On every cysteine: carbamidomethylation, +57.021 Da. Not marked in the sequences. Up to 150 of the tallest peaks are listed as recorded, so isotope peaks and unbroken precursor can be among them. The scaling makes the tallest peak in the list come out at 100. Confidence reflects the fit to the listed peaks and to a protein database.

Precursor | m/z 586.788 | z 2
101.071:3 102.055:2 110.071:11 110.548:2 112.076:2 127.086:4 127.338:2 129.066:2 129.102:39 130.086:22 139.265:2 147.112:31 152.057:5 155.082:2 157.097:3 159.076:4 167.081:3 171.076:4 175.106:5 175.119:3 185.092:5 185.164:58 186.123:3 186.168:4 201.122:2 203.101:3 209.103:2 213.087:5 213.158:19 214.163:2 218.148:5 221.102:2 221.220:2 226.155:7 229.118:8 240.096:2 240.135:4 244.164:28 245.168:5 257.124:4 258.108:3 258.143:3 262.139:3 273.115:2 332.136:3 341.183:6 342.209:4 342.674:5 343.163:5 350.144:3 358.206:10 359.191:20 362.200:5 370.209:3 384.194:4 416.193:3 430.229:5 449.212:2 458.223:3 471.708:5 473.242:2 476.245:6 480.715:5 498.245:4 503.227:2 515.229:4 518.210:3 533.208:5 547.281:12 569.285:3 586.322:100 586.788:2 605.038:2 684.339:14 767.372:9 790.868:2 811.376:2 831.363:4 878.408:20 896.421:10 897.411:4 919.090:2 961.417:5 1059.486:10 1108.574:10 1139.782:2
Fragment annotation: {"101.071": "imm. Q", "102.055": "imm. E", "110.071": "imm. H", "129.102": "y(1)-H2O", "130.086": "y(1)-NH3", "147.112": "y(1)", "185.164": "a(2)", "186.168": "a(2) isotope", "213.158": "b(2)", "214.163": "b(2) isotope", "258.143": "y(2)-NH3", "342.674": "y(6) 2+", "362.200": "y(3)", "384.194": "y(7)-CH4SO 2+", "416.193": "y(7) 2+", "471.708": "y(8)-H2O 2+", "476.245": "y(4)", "480.715": "y(8) 2+", "547.281": "y(5)", "586.788": "precursor 2+", "684.339": "y(6)", "767.372": "y(7)-CH4SO", "811.376": "b(7)", "831.363": "y(7)", "896.421": "y(8)-CH4SO", "1059.486": "y(9)"}
Assignment: IVEM(+15.99)HANSQK (very strong, 99%)
PTMs: oxidation on M4 | Elemental formula: C48H81N15O17S | Calculated monoisotopic mass: 1171.5656 Da | Intensity explained: 44% | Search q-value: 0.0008 | Observed mass: 1171.561 Da

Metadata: Proteolysis was carried out with trypsin. Measurements were performed with Q Exactive as the instrument. Multiply charged fragments may be listed at their singly charged m/z, since the data were charge-deconvoluted.